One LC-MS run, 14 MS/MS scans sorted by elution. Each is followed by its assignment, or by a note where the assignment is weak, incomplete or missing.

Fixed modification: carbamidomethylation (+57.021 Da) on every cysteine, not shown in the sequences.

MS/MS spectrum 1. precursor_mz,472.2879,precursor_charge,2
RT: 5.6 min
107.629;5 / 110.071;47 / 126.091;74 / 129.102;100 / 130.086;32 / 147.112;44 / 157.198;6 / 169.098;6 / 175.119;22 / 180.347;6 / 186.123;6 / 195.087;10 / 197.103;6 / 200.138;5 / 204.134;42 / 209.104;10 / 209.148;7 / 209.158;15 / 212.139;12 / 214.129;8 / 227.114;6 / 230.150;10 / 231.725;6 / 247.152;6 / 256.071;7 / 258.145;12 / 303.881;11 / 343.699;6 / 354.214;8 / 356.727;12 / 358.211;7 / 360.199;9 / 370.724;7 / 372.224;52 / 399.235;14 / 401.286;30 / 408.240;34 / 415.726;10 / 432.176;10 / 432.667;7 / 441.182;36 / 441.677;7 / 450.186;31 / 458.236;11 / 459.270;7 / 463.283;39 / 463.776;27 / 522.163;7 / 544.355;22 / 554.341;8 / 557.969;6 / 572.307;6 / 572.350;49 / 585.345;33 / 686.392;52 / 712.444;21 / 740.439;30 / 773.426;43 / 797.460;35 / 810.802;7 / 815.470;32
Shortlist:
* SRSKLPAGK [fair, 65%]
Peaks accounted for: y1-H2O+ = 129.102; y4+ = 372.224; b5+ = 572.350; y1+ = 147.112; y2+ = 204.134; p-H2O++ = 463.283; b8+ = 797.460; y1-NH3+ = 130.086; b7+ = 740.439; p-NH3++ = 463.776; a5+ = 544.355; a7+ = 712.444; b8++ = 399.235; y3-NH3+ = 258.145; b5-H2O+ = 554.341; y4-H2O+ = 354.214; b4+ = 459.270; b7++ = 370.724; y2-H2O+ = 186.123; b2-NH3+ = 227.114

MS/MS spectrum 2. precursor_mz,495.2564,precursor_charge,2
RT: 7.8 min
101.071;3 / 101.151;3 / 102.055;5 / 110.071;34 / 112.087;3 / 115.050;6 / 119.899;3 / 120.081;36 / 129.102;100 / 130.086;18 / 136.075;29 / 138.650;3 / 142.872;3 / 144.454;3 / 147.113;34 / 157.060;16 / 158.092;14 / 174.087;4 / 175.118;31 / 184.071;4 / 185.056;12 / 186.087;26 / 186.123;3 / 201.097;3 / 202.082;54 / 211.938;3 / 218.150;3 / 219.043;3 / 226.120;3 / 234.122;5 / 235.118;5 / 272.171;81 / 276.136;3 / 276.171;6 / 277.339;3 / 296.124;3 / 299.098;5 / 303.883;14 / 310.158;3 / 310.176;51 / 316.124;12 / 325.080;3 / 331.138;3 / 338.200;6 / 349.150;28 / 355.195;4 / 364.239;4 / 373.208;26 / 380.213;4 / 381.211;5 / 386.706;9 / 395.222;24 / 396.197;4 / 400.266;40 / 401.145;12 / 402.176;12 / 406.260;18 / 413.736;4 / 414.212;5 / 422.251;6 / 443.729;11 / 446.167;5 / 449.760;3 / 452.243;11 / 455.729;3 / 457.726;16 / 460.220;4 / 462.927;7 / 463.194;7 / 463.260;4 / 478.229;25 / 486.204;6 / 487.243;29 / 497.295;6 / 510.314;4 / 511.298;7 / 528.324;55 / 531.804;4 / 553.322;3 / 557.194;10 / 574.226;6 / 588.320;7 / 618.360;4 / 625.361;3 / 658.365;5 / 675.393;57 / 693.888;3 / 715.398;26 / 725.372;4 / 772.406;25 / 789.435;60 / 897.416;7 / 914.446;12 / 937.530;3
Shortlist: none found

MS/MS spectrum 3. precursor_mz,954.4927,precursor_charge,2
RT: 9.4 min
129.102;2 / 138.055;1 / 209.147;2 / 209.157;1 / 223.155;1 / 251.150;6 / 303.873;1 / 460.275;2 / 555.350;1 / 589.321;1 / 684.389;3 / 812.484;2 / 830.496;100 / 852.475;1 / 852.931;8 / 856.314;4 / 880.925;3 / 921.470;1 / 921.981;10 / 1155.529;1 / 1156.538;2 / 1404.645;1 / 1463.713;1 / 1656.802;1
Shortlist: no reliable match

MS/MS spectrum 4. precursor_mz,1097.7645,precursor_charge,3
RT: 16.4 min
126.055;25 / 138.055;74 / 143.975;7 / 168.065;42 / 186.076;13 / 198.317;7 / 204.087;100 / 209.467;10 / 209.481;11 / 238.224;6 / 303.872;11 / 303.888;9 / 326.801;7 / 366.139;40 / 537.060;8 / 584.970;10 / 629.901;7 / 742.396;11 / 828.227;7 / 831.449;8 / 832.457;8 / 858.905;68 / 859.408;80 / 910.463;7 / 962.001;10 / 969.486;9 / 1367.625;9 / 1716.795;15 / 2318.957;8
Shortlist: no peptide assigned

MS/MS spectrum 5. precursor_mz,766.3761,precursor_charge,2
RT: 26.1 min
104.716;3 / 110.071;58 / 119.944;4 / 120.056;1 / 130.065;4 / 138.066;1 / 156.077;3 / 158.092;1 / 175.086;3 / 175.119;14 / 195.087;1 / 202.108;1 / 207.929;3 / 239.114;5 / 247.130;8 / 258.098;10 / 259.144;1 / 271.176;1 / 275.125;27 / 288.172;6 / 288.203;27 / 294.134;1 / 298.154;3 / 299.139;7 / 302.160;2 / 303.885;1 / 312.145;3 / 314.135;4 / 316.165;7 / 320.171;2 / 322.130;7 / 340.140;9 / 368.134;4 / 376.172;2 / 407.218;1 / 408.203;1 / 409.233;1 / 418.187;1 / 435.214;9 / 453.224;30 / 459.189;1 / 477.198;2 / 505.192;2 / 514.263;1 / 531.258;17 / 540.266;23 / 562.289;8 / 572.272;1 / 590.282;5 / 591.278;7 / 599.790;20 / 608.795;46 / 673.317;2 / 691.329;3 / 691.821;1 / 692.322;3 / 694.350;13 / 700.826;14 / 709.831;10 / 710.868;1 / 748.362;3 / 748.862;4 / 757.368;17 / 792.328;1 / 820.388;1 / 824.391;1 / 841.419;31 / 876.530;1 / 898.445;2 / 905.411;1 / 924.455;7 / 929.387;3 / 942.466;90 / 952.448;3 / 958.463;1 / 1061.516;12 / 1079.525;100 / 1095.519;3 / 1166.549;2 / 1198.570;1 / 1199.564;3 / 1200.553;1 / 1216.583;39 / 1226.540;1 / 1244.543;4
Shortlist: no peptide assigned

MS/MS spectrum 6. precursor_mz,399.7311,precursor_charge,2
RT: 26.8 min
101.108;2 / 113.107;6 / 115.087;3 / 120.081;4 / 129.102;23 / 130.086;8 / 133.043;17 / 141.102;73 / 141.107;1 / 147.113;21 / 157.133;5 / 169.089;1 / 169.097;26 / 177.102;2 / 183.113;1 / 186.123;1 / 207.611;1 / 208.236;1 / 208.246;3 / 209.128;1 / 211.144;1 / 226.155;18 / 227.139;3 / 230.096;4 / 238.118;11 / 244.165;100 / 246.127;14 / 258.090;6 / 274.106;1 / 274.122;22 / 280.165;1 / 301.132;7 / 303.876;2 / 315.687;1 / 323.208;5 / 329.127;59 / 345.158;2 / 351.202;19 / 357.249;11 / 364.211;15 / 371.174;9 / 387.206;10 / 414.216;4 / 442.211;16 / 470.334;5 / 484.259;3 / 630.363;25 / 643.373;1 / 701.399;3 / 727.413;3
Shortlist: none found

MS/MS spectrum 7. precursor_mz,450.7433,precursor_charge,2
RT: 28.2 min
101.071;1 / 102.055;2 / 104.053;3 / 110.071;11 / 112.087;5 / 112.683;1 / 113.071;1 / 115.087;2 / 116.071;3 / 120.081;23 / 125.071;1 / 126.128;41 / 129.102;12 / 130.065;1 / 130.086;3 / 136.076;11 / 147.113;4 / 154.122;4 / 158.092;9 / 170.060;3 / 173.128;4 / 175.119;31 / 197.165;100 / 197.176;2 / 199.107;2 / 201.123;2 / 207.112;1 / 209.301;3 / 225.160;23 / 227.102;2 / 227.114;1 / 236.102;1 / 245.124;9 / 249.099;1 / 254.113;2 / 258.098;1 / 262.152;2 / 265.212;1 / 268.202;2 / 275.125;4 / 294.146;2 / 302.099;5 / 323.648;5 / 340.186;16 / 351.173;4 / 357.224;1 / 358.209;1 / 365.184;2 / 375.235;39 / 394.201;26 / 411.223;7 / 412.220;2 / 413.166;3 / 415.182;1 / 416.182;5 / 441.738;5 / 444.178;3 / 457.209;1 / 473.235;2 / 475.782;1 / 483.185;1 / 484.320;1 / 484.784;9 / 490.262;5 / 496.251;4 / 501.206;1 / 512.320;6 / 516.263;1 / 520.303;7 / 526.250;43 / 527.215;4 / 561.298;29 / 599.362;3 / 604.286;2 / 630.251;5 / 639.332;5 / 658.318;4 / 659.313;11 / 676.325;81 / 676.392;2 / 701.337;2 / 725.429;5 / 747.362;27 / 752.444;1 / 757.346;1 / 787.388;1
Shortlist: no confident match

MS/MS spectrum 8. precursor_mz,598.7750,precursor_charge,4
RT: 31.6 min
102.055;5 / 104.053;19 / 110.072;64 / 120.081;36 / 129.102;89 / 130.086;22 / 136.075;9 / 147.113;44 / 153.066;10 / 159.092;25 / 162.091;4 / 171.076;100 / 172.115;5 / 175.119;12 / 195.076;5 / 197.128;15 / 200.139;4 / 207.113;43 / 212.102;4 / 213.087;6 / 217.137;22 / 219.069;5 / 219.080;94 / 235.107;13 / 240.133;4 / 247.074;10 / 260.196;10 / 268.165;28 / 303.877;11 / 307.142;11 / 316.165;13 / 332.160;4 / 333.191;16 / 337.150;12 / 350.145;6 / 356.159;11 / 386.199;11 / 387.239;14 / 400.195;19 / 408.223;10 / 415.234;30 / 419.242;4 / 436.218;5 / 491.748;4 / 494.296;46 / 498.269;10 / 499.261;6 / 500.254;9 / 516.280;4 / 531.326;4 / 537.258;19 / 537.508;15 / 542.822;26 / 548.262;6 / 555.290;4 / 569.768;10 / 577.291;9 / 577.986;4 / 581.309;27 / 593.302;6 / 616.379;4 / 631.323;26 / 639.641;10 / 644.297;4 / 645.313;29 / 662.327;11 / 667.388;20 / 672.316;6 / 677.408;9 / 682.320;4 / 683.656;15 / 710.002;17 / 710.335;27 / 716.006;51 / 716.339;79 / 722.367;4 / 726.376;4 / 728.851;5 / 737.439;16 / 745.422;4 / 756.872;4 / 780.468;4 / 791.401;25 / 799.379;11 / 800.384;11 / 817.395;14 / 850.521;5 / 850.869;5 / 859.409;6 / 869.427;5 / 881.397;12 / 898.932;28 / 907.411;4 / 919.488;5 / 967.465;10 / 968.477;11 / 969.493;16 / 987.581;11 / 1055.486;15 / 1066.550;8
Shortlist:
* DMPDHSEEKEQFKESELWK [firm, 99%]
Peaks accounted for: a2+ = 219.080; y1-H2O+ = 129.102; y17+++ M+1 = 716.339; H immonium = 110.072; y17+++ = 716.006; y1+ = 147.113; F immonium = 120.081; y15+++ = 645.313; y14++ = 898.932; y6+ = 791.401; W immonium = 159.092; y1-NH3+ = 130.086; y17++++ = 537.258; M immonium = 104.053; y2+ = 333.191; y16+++ = 683.656; y17++++ M+1 = 537.508; y2-NH3+ = 316.165; y10++ = 662.327; y15++ = 967.465; b2+ = 247.074; y8+ = 1066.550; PDH internal = 350.145; E immonium = 102.055; y7+ = 919.488; y11++ = 726.376

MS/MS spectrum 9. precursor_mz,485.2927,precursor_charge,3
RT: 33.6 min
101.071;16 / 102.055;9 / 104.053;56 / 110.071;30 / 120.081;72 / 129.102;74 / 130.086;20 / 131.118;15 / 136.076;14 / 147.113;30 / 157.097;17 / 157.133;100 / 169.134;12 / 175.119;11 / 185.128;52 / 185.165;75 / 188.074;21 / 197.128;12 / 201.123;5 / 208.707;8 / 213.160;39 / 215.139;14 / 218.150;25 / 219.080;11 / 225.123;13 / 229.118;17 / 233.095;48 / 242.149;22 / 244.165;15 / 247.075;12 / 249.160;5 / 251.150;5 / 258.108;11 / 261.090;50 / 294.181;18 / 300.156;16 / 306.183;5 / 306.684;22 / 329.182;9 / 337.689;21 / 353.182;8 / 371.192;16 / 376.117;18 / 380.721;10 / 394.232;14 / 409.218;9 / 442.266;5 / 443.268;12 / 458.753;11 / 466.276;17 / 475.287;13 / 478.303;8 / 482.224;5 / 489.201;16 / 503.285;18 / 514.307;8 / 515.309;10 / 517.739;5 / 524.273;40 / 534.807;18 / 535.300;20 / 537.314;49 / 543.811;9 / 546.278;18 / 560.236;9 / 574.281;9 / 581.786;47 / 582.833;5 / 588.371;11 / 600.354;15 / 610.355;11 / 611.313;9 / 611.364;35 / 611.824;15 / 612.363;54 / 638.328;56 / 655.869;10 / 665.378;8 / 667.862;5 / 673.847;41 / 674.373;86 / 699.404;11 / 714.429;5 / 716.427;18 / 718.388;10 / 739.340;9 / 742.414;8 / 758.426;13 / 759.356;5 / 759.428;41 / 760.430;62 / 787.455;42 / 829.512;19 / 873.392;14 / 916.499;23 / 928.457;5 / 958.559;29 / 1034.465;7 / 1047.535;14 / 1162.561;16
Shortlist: no reliable match

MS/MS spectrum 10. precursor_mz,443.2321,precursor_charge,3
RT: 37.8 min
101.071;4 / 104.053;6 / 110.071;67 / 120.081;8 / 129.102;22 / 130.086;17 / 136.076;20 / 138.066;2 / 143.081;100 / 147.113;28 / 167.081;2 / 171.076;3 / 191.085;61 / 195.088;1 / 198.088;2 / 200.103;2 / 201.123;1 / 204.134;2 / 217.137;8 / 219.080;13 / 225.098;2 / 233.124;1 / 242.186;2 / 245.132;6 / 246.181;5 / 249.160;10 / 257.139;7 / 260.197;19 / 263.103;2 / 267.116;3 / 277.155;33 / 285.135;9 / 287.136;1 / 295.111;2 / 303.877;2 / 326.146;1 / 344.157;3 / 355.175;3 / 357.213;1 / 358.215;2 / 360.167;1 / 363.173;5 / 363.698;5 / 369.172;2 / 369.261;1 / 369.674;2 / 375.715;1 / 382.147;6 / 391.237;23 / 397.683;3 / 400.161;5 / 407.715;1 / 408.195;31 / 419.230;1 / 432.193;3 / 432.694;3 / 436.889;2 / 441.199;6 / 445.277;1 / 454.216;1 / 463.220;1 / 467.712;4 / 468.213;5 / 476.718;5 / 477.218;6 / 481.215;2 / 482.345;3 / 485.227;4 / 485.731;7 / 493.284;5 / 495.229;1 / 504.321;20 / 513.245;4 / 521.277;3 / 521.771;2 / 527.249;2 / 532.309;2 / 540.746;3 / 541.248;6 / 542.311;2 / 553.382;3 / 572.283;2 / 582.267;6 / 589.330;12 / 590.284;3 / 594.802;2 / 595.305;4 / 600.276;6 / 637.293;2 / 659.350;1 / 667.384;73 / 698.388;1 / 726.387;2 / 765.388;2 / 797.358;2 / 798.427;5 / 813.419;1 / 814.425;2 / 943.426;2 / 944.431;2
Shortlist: none found

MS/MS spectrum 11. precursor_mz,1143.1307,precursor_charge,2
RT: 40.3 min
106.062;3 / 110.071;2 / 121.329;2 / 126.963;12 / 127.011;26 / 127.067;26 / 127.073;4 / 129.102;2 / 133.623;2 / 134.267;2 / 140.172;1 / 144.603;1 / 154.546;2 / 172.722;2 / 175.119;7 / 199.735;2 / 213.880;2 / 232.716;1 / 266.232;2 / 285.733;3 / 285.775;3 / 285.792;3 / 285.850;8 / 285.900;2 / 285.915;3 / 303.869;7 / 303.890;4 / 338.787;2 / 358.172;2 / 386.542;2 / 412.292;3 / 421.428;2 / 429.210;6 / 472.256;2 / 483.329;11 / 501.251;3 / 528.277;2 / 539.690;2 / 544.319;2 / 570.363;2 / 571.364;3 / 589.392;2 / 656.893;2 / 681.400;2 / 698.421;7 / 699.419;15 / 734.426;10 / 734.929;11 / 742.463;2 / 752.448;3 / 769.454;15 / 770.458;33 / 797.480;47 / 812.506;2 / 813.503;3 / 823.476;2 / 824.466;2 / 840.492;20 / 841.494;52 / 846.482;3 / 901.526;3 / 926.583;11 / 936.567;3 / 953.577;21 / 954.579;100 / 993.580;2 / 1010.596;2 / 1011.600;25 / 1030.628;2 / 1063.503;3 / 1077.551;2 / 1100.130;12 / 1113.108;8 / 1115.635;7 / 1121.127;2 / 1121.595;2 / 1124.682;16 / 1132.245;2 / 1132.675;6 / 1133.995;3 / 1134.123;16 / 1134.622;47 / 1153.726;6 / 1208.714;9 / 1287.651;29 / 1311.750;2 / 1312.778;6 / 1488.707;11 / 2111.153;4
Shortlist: none found

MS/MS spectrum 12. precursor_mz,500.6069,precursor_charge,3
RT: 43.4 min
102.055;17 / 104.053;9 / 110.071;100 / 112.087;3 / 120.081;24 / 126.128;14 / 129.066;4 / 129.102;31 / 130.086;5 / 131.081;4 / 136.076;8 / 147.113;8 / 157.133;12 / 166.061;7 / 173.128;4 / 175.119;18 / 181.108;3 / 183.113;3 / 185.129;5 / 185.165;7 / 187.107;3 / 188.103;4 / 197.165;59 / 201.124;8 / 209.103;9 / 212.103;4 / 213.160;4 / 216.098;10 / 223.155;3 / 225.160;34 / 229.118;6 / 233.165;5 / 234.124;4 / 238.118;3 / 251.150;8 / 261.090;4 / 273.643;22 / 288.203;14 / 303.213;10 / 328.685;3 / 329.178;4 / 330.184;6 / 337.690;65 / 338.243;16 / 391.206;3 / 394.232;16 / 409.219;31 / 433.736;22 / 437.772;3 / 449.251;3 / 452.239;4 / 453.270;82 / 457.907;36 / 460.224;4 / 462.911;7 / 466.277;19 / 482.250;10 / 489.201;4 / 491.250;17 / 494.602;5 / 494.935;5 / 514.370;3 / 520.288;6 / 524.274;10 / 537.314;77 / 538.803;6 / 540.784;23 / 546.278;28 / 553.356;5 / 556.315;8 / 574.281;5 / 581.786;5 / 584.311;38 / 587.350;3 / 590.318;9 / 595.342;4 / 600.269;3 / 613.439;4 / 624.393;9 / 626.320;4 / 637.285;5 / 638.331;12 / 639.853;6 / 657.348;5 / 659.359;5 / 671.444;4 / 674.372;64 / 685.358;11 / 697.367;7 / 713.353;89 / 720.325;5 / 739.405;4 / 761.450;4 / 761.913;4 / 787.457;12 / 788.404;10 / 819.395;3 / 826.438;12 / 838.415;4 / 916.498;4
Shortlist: no reliable match

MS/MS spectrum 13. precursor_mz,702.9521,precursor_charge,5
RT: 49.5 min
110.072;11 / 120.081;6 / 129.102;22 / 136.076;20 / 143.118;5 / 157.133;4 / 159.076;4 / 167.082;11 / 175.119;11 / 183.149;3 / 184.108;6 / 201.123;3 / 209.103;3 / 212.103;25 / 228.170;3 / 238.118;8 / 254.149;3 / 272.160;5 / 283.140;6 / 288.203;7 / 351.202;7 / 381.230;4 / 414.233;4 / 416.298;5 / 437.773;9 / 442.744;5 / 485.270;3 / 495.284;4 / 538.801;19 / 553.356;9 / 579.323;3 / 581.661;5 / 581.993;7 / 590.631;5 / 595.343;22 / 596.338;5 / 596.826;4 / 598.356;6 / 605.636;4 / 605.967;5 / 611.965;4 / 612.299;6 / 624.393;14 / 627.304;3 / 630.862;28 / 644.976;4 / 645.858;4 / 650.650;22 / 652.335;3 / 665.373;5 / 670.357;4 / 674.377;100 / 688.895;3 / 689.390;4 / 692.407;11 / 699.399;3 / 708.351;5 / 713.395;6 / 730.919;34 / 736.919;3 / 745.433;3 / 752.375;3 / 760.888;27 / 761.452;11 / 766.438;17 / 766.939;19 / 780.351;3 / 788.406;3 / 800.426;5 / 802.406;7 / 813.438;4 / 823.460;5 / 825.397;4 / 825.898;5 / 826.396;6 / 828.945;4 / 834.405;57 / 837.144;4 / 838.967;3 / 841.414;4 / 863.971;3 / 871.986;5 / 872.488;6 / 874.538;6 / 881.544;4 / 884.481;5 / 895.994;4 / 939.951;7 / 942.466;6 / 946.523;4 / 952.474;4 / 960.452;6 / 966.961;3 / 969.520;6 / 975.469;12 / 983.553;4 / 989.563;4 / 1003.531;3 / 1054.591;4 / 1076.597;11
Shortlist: unknown

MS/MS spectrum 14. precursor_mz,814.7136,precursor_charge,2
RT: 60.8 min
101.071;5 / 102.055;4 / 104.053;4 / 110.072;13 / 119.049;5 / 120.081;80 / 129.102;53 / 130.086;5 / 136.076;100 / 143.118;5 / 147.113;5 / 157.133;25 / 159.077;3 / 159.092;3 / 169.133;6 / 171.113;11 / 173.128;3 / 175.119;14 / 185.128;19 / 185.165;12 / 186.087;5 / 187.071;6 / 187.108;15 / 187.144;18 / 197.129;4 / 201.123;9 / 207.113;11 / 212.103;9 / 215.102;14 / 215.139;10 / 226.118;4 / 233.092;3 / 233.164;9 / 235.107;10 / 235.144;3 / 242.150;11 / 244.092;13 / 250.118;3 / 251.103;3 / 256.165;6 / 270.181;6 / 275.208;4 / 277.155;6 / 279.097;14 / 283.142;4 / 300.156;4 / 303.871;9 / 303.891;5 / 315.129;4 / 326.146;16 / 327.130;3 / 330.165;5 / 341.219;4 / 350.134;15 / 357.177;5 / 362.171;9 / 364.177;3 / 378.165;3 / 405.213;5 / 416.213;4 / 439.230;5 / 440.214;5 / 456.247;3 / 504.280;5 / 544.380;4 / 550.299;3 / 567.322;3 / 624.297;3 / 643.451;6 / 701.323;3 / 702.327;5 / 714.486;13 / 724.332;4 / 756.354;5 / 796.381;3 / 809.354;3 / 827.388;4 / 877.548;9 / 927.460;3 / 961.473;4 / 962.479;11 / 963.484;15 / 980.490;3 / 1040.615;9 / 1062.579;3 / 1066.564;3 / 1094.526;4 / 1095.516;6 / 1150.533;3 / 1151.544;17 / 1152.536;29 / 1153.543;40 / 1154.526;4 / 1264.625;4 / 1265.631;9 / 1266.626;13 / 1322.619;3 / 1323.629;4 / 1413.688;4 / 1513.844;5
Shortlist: no peptide assigned

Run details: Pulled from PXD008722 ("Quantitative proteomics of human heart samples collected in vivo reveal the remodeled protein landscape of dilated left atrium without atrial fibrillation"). The specimen is from Homo sapiens. Enzymatic digestion was performed using trypsin. The instrument was Q Exactive, and the fragmentation method was HCD.